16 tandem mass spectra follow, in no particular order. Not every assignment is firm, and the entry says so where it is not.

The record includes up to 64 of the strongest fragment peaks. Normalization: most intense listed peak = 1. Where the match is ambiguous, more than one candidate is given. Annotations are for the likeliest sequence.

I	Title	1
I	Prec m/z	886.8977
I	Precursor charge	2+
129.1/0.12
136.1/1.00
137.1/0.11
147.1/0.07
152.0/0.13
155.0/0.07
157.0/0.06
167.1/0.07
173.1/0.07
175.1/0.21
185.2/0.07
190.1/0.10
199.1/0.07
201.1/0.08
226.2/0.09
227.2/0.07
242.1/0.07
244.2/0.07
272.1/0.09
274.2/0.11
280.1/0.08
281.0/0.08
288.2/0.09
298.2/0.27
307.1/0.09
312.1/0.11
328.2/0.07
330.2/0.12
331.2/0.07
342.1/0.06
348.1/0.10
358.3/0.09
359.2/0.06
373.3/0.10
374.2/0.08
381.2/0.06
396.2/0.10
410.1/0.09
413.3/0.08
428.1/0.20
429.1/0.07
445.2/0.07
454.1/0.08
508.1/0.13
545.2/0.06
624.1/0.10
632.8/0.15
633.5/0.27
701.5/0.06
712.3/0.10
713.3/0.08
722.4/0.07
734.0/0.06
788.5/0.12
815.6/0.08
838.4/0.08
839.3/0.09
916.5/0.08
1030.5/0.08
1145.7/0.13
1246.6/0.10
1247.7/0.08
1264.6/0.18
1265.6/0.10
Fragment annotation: y1 (175.1) | y2 (274.2) | y3 (373.3) | y6 (701.5) | y7 (815.6) | y8 (916.5) | y9 (1030.5) | y10 (1145.7) | y11 (1246.6) | y11²⁺ (624.1) | b2 (281.0) | b3 (396.2) | b3-H3PO4 (298.2) | b7-H2O (839.3) | y11 iso1 (1247.7)
Putative peptide: S[Phospho]LDMTDNTNSQLVVR (prob. 98%)
Cleavages seen: 11 of 14; Protein's organism: Mus musculus

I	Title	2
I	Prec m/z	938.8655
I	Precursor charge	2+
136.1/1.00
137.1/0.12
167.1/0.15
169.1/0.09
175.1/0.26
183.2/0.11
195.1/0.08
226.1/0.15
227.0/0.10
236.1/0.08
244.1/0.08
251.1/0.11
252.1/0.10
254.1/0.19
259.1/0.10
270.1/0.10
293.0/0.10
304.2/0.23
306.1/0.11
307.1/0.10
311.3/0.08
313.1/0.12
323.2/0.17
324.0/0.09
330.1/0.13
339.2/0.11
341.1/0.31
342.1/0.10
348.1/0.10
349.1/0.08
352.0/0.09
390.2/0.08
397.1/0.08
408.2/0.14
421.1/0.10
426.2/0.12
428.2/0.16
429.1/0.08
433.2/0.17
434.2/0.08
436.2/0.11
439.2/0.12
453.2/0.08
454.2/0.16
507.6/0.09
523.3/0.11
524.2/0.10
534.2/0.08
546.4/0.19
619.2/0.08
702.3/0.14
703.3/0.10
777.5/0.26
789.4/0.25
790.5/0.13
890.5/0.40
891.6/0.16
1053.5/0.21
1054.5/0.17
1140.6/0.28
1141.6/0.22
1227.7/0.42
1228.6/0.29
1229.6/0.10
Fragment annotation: y1 (175.1) | y2 (304.2) | y3 (433.2) | y4 (546.4) | y6 (702.3) | y7 (789.4) | y8 (890.5) | y9 (1053.5) | y10 (1140.6) | y11 (1227.7) | b3-H3PO4 (352.0) | b4-H3PO4 (439.2) | immonium Y (136.1) | y7 iso1 (790.5) | y8 iso1 (891.6) | y9 iso1 (1054.5) | y10 iso1 (1141.6) | y11 iso1 (1228.6)
Putative peptide: DS[Phospho]S[Phospho]SLSSYTSGVLEER (prob. 40%); alternatively DSS[Phospho]S[Phospho]LSSYTSGVLEER (prob. 30%); alternatively DS[Phospho]SS[Phospho]LSSYTSGVLEER (prob. 25%)
These differ only in where the modification sits.
Protein's organism: Mus musculus

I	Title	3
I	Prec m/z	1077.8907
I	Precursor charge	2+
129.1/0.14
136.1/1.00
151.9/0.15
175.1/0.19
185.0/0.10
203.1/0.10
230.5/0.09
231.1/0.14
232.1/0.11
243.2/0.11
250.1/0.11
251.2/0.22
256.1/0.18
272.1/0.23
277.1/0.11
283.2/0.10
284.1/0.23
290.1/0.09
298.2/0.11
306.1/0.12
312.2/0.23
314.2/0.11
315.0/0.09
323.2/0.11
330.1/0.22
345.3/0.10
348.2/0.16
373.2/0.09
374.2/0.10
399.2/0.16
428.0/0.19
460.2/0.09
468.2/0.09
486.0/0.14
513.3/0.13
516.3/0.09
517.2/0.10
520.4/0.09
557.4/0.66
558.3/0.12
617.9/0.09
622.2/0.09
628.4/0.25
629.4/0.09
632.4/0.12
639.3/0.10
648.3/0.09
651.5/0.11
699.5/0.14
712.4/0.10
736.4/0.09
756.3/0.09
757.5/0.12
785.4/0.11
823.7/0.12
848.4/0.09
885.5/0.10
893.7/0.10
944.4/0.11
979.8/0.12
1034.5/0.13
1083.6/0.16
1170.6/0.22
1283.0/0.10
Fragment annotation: y1 (175.1) | y2 (272.1) | y3 (373.2) | y4 (460.2) | y5 (557.4) | y6 (628.4) | y7 (699.5) | y8 (756.3) | y9 (885.5) | b2 (283.2) | y11-H3PO4 (1083.6) | y12-H3PO4 (1170.6) | b2-H3PO4 (185.0) | b3-H3PO4 (284.1) | b4-H3PO4 (399.2) | y5 iso1 (558.3) | y6 iso1 (629.4)
Putative peptide: S[Phospho]DVDSSSESES[Phospho]EGAAPSTPR (prob. 40%); alternatively SDVDS[Phospho]SSESES[Phospho]EGAAPSTPR (prob. 20%); alternatively SDVDSS[Phospho]SESES[Phospho]EGAAPSTPR (prob. 10%); alternatively SDVDSSS[Phospho]ESES[Phospho]EGAAPSTPR (prob. 10%); alternatively none of these (prob. 20%)
These differ only in where the modification sits.

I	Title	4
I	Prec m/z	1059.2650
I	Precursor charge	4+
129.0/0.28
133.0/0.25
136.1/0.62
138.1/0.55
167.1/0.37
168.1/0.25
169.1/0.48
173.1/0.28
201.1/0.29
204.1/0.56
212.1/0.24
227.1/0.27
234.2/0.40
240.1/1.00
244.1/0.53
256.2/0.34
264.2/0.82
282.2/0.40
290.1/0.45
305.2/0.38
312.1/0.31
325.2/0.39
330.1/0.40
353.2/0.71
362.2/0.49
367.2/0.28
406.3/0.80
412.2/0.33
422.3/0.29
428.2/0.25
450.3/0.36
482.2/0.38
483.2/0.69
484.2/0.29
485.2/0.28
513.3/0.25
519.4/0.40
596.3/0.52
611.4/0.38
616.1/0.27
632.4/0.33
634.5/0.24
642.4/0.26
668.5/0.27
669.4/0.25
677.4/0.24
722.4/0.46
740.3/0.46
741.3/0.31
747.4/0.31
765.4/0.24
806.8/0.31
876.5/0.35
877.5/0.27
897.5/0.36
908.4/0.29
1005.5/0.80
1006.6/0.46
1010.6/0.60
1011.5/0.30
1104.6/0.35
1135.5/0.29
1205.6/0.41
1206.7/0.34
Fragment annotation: nothing assigned
Putative peptide: unidentified

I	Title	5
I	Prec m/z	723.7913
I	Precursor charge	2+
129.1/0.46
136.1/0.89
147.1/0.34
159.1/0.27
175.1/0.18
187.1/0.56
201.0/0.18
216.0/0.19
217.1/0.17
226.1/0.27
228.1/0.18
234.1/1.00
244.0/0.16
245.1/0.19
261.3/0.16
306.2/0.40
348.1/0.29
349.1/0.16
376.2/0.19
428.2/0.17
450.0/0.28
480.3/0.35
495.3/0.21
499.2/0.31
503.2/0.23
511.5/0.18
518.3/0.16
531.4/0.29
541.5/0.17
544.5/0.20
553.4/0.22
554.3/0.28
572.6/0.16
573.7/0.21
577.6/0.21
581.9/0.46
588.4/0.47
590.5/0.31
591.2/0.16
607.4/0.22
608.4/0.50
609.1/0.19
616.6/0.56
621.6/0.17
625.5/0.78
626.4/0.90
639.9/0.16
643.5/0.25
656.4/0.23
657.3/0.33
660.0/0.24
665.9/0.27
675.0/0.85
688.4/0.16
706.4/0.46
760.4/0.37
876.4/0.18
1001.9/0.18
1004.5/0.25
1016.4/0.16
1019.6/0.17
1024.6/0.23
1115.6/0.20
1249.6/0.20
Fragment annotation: y1 (147.1) | y2 (234.1) | b2 (187.1) | b3 (244.0) | b11²⁺ (607.4) | y1-H2O (129.1) | y7-H3PO4 (760.4) | y9-H3PO4 (1004.5) | y10-H3PO4²⁺ (553.4) | y11-H3PO4²⁺ (581.9) | y12-H3PO4 (1249.6) | y12-H3PO4²⁺ (625.5) | b3-H2O (226.1) | b11-H3PO4 (1115.6) | a2 (159.1) | a3 or y2-H2O (216.0) | prec-H3PO4²⁺ (675.0)
Putative peptide: VSGTEDGERS[Phospho]DSK (prob. 90%); alternatively VSGT[Phospho]EDGERSDSK (prob. 10%)
These differ only in where the modification sits.
Cleavages seen: 4 of 12; Protein's organism: Mus musculus

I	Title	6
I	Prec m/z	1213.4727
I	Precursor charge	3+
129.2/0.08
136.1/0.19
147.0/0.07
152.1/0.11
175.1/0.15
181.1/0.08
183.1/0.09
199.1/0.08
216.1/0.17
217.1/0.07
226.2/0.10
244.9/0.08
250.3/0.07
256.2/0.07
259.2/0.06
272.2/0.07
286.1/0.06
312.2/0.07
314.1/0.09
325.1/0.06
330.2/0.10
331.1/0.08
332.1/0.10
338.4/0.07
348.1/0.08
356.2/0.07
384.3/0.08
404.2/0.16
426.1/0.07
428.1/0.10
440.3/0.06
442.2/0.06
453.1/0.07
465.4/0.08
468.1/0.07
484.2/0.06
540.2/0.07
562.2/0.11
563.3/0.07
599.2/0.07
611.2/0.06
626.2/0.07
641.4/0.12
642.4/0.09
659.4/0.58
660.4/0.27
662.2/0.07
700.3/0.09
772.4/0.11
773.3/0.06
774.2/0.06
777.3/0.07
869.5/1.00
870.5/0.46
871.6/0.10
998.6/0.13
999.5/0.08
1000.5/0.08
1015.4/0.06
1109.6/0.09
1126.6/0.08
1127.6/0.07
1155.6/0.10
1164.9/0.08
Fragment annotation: nothing assigned
Putative peptide: no peptide assigned

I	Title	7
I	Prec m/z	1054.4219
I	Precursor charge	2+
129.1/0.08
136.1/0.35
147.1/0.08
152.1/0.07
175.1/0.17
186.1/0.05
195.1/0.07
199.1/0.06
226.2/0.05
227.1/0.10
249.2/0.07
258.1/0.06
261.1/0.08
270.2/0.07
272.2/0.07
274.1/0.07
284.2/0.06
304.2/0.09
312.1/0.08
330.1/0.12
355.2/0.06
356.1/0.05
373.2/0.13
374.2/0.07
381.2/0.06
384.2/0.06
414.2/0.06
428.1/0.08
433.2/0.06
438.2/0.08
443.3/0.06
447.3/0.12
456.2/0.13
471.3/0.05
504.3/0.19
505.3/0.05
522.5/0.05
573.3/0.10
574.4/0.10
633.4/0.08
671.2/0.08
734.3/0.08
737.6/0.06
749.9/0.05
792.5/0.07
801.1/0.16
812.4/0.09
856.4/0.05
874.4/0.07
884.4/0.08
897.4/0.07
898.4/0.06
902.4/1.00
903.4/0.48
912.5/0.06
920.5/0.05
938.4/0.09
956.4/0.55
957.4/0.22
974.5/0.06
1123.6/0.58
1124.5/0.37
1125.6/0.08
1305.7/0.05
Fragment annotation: y2 (304.2) | y3 (433.2) | y5 (633.4) | y6 (734.3) | y7 (897.4) | y9 (1123.6) | y11-H3PO4 (1305.7) | b5-H2O (471.3) | a2 (147.1) | b2 or y1 (175.1) | immonium Y (136.1) | y9 iso1 (1124.5)
Putative peptide: SSGQESES[Phospho]IPEYTAEEER (prob. 45%); alternatively S[Phospho]SGQESESIPEYTAEEER (prob. 35%); alternatively SSGQES[Phospho]ESIPEYTAEEER (prob. 10%); alternatively SS[Phospho]GQESESIPEYTAEEER (prob. 5%)
These differ only in where the modification sits.
Protein's organism: Mus musculus

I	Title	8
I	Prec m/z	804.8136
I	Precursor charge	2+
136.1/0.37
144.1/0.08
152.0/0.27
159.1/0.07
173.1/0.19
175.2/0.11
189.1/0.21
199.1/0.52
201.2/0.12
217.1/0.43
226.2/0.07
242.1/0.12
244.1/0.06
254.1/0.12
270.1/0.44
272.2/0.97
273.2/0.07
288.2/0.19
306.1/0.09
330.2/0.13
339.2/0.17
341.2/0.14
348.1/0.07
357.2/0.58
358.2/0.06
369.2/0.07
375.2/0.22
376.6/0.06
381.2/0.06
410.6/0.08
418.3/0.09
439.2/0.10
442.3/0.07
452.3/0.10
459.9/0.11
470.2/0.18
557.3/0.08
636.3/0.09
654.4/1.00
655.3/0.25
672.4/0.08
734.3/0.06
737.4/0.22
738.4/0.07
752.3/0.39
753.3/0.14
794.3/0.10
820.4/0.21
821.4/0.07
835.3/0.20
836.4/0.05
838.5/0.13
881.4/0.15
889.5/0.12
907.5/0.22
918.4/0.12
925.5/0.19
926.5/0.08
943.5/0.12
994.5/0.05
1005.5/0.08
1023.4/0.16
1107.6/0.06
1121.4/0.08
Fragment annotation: y1 (175.2) | y2 (272.2) | y3 (439.2) | y6 (752.3) | y9 (1121.4) | b2 (217.1) | b3 (288.2) | b4 (375.2) | y2-H2O (254.1) | y3-H3PO4 (341.2) | y6-H3PO4 (654.4) | y6-H2O (734.3) | y7-H3PO4 (835.3) | y7-H3PO4²⁺ (418.3) | b2-H2O (199.1) | b3-H2O (270.1) | b4-H2O (357.2) | b10-H3PO4 (943.5) | a2 (189.1) | y4-H3PO4 or b5-H2O (470.2) | y9-H3PO4 or b10-H2O (1023.4) | y6 iso1 (753.3) | y7-H3PO4 iso1 (836.4)
Putative peptide: DTASLSTT[Phospho]PSES[Phospho]PR (prob. 60%); alternatively DTASLS[Phospho]TTPSES[Phospho]PR (prob. 35%); alternatively DTASLST[Phospho]TPSES[Phospho]PR (prob. 5%)
These differ only in where the modification sits.
Protein's organism: Mus musculus

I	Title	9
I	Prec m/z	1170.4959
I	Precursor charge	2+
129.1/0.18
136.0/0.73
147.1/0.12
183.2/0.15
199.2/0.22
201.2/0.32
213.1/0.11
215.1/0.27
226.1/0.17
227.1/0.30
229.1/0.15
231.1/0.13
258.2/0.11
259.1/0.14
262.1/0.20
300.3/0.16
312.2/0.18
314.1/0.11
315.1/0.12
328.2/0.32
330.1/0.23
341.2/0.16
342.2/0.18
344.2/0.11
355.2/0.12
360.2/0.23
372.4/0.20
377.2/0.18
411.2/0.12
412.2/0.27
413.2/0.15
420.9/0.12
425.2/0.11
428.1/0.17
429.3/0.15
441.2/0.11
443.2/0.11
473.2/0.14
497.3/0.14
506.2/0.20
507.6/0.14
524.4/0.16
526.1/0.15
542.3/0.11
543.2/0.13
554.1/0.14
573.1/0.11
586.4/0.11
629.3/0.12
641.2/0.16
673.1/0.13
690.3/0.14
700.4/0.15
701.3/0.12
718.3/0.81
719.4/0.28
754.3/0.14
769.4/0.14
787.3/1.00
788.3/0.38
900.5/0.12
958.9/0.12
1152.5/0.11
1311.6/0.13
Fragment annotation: y1 (147.1) | y2 (262.1) | y3 (377.2) | y4 (506.2) | b2 (215.1) | b3 (328.2) | b4 (441.2) | b5 (542.3) | y1-H2O (129.1) | y6-H3PO4 (690.3) | y7-H3PO4 (787.3) | y8-H3PO4 (900.5) | y10-H3PO4²⁺ (543.2) | y12-H3PO4 (1311.6) | b5-H2O (524.4) | a3 (300.3)
Putative peptide: VDIITEEMPENALPS[Phospho]DEDDK (prob. 99%)
Cleavages seen: 8 of 19; Protein's organism: Mus musculus

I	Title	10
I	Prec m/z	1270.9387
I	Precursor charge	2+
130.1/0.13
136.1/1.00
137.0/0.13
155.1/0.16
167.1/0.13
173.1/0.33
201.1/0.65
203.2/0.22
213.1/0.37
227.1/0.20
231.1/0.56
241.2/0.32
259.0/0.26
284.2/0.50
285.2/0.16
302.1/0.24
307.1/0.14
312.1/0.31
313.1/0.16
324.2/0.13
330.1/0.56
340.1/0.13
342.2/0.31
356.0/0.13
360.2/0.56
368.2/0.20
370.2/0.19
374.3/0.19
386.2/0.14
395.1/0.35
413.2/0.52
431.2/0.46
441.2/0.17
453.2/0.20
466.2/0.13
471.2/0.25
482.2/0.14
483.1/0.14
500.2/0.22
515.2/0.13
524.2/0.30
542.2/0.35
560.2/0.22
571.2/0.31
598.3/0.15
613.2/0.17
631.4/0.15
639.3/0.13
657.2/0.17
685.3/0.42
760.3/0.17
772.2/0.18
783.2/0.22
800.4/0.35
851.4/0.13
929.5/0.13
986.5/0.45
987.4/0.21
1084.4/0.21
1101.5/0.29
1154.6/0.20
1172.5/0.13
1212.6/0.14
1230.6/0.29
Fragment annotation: b2 (201.1) | b3 (302.1) | b4 (431.2) | b5 (560.2) | b6 (631.4) | b7 (760.3) | b9 (986.5) | y1-NH3 (130.1) | y4-H3PO4 (374.3) | y6-H3PO4 (598.3) | y8-H3PO4 (783.2) | y11-H3PO4 (1084.4) | b3-H2O (284.2) | b4-H2O (413.2) | b5-H2O (542.2) | b6-H2O (613.2) | a2 (173.1) | b9 iso1 (987.4)
Putative peptide: AETEEAEEPEEDGEDNAS[Phospho]GSAS[Phospho]K (prob. 45%); alternatively AETEEAEEPEEDGEDNAS[Phospho]GS[Phospho]ASK (prob. 45%); alternatively AETEEAEEPEEDGEDNASGS[Phospho]AS[Phospho]K (prob. 10%)
These differ only in where the modification sits.
Protein's organism: Mus musculus

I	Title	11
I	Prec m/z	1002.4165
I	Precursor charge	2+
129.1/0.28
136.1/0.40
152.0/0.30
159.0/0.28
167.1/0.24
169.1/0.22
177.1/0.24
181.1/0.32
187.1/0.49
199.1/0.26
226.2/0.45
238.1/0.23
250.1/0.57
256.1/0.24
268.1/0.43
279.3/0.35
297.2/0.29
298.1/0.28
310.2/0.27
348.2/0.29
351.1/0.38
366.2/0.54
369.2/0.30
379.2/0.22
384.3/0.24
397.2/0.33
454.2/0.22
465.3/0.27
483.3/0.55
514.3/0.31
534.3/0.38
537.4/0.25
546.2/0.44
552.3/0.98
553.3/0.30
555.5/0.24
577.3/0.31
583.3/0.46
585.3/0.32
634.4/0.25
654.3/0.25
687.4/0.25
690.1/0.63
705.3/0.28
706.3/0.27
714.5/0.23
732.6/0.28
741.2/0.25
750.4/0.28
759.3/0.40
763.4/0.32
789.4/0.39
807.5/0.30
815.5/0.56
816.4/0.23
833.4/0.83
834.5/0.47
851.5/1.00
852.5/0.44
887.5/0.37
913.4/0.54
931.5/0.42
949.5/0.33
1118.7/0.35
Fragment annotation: y2 (177.1) | y7 (690.1) | b2 (226.2) | b3 (297.2) | b4 (384.3) | b5 (483.3) | b9 (949.5) | y2-H2O (159.0) | y8-H3PO4 (759.3) | b3-H2O (279.3) | b4-H2O (366.2) | b5-H2O (465.3) | b6-H3PO4 (552.3) | b8-H3PO4 (750.4) | b9-H3PO4 (851.5) | b9-H2O (931.5) | b6-H3PO4 iso1 (553.3) | b9-H3PO4 iso1 (852.5)
Putative peptide: KPASVS[Phospho]PTTPTS[Phospho]PTEGEAS (prob. 55%); alternatively KPASVSPTT[Phospho]PTS[Phospho]PTEGEAS (prob. 15%); alternatively KPASVS[Phospho]PTTPT[Phospho]SPTEGEAS (prob. 10%); alternatively KPASVSPT[Phospho]TPTS[Phospho]PTEGEAS (prob. 10%); alternatively none of these (prob. 10%)
These differ only in where the modification sits.
Protein's organism: Mus musculus

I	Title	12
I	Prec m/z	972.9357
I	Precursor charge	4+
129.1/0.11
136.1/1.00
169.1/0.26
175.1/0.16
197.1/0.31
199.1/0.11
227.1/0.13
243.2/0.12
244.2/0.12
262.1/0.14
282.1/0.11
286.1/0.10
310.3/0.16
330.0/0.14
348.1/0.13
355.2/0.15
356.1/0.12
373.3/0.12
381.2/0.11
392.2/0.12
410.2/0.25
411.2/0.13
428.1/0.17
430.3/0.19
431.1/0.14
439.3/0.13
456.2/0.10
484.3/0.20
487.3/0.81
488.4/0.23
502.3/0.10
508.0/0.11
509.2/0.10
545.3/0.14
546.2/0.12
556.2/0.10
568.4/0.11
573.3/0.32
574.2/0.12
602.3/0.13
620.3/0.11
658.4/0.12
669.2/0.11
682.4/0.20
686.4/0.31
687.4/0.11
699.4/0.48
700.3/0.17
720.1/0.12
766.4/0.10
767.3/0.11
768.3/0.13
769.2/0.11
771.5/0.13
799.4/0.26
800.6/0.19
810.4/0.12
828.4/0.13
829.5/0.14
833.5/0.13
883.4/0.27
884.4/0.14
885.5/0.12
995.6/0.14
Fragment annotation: nothing assigned
Putative peptide: unassigned

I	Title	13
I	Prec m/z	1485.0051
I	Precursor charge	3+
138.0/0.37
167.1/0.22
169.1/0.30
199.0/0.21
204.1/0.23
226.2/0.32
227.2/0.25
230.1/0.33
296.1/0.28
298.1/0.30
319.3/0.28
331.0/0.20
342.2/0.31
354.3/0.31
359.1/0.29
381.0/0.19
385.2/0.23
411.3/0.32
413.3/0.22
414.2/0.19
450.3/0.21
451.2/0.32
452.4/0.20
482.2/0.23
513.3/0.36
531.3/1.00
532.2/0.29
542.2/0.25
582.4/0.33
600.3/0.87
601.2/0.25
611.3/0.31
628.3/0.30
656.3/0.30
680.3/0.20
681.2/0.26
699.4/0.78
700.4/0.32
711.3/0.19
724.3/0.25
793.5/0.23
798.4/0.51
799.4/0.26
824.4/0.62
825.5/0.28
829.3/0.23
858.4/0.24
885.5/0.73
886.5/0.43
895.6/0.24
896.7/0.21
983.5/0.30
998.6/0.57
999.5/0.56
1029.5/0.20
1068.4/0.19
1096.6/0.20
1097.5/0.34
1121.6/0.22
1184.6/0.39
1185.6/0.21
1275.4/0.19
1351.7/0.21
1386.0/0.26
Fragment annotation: nothing assigned
Putative peptide: none found

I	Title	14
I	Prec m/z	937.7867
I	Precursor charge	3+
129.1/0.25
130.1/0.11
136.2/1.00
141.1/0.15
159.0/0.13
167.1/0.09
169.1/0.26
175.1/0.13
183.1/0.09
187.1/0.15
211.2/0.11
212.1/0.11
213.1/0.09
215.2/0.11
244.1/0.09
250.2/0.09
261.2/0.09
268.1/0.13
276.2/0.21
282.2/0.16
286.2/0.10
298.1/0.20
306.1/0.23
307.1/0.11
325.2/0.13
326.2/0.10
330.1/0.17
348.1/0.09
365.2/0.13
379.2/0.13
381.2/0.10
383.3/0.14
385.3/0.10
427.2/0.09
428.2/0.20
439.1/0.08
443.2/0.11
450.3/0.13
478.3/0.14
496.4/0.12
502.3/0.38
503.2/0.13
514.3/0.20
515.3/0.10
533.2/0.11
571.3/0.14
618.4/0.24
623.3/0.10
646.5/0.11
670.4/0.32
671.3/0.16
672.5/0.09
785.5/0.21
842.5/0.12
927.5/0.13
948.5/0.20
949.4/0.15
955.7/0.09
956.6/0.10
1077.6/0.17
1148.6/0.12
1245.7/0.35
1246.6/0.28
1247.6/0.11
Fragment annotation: nothing assigned
Putative peptide: unknown

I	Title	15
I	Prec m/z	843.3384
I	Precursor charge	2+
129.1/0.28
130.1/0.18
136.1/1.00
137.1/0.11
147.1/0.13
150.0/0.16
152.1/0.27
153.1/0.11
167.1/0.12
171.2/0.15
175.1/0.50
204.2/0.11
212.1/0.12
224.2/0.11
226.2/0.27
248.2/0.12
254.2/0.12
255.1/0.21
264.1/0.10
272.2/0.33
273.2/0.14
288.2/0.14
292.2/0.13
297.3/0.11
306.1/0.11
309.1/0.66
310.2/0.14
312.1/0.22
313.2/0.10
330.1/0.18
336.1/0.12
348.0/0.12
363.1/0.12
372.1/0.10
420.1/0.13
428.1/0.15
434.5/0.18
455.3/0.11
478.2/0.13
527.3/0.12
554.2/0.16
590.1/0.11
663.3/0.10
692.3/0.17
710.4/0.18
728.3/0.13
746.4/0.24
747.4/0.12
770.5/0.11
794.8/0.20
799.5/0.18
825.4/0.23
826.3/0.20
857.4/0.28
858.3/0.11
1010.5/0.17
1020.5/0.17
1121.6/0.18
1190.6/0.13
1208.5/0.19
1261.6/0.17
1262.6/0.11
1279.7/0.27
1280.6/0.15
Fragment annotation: y1 (175.1) | y6 (770.5) | y7 (857.4) | y8 (1020.5) | y9 (1121.6) | y11 (1279.7) | y2-H2O (272.2) | y11-H2O (1261.6) | b3-H3PO4 (309.1) | b4 or y4 (478.2) | y10-H2O or b10-H2O (1190.6) | y10 or b10 (1208.5) | immonium Y (136.1) | y7 iso1 (858.3) | y11 iso1 (1280.6)
Putative peptide: T[Phospho]PQASTYSYETSDR (prob. 98%)
Cleavages seen: 6 of 13; Protein's organism: Mus musculus

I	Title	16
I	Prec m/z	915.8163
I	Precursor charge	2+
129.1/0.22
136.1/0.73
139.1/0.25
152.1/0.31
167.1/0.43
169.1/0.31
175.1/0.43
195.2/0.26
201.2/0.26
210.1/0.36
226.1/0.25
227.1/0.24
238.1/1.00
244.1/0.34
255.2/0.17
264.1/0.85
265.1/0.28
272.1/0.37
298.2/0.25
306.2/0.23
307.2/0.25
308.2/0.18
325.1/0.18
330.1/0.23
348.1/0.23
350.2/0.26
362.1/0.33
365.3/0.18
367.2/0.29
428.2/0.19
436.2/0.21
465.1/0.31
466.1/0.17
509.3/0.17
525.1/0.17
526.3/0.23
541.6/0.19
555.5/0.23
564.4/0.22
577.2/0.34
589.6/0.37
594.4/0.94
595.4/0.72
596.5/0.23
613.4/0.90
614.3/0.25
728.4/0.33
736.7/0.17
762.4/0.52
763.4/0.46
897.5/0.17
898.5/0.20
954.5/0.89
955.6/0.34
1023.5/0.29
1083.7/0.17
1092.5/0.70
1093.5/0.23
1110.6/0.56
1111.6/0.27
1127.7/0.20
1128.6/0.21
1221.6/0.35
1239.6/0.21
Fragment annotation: y1 (175.1) | y2 (306.2) | y4 (526.3) | y5 (613.4) | y6 (728.4) | y8 (954.5) | y4-NH3 (509.3) | y9-H3PO4 (1023.5) | y10-H3PO4 (1110.6) | y11-H3PO4 (1239.6) | b4-H3PO4 (325.1) | b6-H3PO4 (525.1) | a3 (298.2) | immonium Y (136.1) | y5 iso1 (614.3) | y8 iso1 (955.6) | y10-H3PO4 iso1 (1111.6)
Putative peptide: ASS[Phospho]PAESS[Phospho]PEDSGYMR (prob. 75%); alternatively AS[Phospho]SPAESS[Phospho]PEDSGYMR (prob. 20%)
These differ only in where the modification sits.
Protein's organism: Mus musculus

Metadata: The sample was taken from Mus musculus. Note that the instrument was Orbitrap Fusion Lumos. Fragment tolerance: 0.5 m/z.